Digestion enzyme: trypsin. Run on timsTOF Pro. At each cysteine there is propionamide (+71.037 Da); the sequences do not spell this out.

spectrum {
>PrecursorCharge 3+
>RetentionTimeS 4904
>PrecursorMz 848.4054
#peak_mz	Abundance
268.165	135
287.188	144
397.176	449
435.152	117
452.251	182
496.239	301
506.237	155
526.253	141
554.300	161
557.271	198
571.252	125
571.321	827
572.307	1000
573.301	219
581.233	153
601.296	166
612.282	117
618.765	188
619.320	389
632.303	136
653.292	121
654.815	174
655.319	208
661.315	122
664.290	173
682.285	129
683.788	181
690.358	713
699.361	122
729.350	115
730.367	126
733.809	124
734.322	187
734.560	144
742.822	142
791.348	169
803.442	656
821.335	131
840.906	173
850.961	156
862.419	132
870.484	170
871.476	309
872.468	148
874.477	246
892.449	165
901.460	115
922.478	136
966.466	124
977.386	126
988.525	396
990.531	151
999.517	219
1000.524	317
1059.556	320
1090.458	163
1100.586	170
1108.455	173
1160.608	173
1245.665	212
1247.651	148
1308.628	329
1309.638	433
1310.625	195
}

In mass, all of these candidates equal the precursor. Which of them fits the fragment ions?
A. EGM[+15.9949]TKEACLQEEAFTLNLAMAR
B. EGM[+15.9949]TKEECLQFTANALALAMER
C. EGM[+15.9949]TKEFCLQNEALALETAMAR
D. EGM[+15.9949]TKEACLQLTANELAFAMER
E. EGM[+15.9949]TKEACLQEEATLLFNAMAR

B (EGM[+15.9949]TKEECLQFTANALALAMER). Totals of matched b and y ions: 2 for A, 13 for B, 1 for C, 3 for D and 2 for E.

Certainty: 99%
Fragment ions: 506.237 = y4, 619.320 = y5, 690.358 = y6, 803.442 = y7, 874.477 = y8, 988.525 = y9, 1059.556 = y10, 1160.608 = y11, 435.152 = b4, 821.335 = b7, 1108.455 = b9, 618.765 = b10^2+, 742.822 = b12^2+, 1090.458 = b9-H2O, 683.788 = b11-NH3^2+, 733.809 = b12-H2O^2+
Likely co-fragmented peptide: NSSYFVEWIPNNVK (2+, m/z 848.92): 571.321 = y5, 870.484 = y7, 999.517 = y8, 1245.665 = y10